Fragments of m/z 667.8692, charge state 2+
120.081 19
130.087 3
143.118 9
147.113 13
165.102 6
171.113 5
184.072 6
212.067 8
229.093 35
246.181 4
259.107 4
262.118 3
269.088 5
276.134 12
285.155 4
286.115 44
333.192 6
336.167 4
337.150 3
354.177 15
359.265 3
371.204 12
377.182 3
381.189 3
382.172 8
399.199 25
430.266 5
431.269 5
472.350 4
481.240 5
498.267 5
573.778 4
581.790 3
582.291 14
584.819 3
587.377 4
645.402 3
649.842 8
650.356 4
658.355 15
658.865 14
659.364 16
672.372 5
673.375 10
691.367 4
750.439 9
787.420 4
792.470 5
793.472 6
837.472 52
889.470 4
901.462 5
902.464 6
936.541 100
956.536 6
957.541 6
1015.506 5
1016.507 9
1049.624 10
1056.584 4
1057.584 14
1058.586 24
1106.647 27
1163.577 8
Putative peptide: NNGIVSYDLLVK
Est. probability: 99%
PTMs: none
Monoisotopic mass: 1333.7242 Da
Precursor error: -0.2 ppm
Order not shown by the fragments: none
Identified fragments: y1-NH3 (130.087); internal-GI-CO (143.118); y1 (147.113); internal-GI (171.113); b2-NH3 (212.067); b2 (229.093); y2 (246.181); b3-NH3 (269.088); internal-NGI (285.155); b3 (286.115); y3 (359.265); a4 (371.204); b4-H2O (381.189); b4-NH3 (382.172); b4 (399.199); y4 (472.350); b5-NH3 (481.240); b5 (498.267); y5 (587.377); precursor-H2O++ (658.865); precursor-H2O++ M+1 (659.364); y6 (750.439); y7 (837.472); y8 (936.541); y9 (1049.624); y10 (1106.647)

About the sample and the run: The technique used to fragment the peptides was HCD. Sample: chemically synthesised peptides.